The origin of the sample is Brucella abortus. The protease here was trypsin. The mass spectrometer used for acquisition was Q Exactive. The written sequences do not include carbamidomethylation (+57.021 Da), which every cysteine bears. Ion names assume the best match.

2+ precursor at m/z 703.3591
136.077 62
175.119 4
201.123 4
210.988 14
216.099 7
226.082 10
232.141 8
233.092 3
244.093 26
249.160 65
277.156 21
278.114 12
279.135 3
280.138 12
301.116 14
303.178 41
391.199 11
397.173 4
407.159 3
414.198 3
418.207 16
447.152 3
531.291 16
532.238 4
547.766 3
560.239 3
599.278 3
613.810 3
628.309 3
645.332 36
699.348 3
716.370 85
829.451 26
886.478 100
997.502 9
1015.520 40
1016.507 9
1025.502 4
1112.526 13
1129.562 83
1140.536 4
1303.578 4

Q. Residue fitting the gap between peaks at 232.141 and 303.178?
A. The gap amounts to 71.037; the matching residue is alanine (A) at residue mass 71.037.

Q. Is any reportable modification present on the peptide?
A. No, there is none to report.

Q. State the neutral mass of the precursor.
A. With 1.00728 as the proton mass, (m/z − 1.00728) × 2 = 1404.704 Da.

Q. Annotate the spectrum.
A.
m/z 175.119: y1
m/z 232.141: y2
m/z 303.178: y3
m/z 418.207: y4
m/z 531.291: y5
m/z 645.332: y6
m/z 716.370: y7
m/z 829.451: y8
m/z 886.478: y9
m/z 1015.520: y10
m/z 1129.562: y11
m/z 277.156: b2
m/z 391.199: b3
m/z 628.309: y6-NH3
m/z 699.348: y7-NH3
m/z 997.502: y10-H2O
m/z 1112.526: y11-NH3
m/z 560.239: b5-NH3
m/z 249.160: a2
m/z 216.099: internal-NE-CO
m/z 226.082: internal-NE-H2O
m/z 244.093: internal-NE
m/z 278.114: internal-YN
m/z 301.116: internal-NEG
m/z 407.159: internal-YNE
m/z 414.198: internal-NEGL
m/z 136.077: imm Y

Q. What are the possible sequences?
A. LYNEGLANLDAGR (confidence 99%)

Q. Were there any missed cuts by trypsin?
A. None.

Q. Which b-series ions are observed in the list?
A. b2 and b3.